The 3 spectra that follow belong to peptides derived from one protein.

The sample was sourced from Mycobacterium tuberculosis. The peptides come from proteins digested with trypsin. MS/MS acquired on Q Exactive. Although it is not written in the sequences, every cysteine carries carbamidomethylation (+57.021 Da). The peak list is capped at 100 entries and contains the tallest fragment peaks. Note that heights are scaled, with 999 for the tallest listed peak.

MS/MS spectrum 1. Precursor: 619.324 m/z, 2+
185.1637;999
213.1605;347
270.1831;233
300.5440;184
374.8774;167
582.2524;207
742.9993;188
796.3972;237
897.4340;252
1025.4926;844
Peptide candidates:
- LVGATTLDEYR 0.99
Marked peaks:
mz,ion
185.1637,a2
213.1605,b2
270.1831,b3
582.2524,y4
897.4340,y7
1025.4926,y9

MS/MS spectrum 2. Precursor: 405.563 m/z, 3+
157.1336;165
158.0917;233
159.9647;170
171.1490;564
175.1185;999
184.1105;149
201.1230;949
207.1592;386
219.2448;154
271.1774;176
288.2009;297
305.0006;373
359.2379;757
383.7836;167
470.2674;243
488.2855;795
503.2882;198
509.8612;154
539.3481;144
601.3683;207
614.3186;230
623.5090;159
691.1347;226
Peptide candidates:
- DLKEQLEALR 0.99
Marked peaks:
mz,ion
158.0917,y1-NH3
175.1185,y1
201.1230,a2
271.1774,y2-NH3
288.2009,y2
359.2379,y3
470.2674,y4-H2O
488.2855,y4
601.3683,y5
614.3186,b5

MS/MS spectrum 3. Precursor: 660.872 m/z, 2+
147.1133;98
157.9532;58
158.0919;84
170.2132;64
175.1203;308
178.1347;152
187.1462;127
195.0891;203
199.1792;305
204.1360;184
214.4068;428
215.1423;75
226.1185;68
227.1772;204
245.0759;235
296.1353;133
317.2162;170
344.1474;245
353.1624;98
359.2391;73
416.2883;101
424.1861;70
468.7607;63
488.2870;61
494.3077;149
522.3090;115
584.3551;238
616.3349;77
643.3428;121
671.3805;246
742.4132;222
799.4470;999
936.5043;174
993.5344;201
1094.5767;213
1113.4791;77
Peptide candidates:
- LLTGHGASPQALR 0.99
Marked peaks:
mz,ion
158.0919,y1-NH3
175.1203,y1
187.1462,int. LT-CO
195.0891,int. GH
199.1792,a2
215.1423,int. LT
226.1185,int. PQ
227.1772,b2
296.1353,int. TGH
359.2391,y3
468.7607,y9^2
494.3077,a5
522.3090,b5
584.3551,y5
671.3805,y6
742.4132,y7
799.4470,y8
936.5043,y9
993.5344,y10
1094.5767,y11

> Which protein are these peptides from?
Chaperone protein ClpB (clpB, P9WPD1).

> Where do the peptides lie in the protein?
LLTGHGASPQALR (125-137), LVGATTLDEYR (311-321), DLKEQLEALR (475-484).

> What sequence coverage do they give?
4% (34 of 848 residues).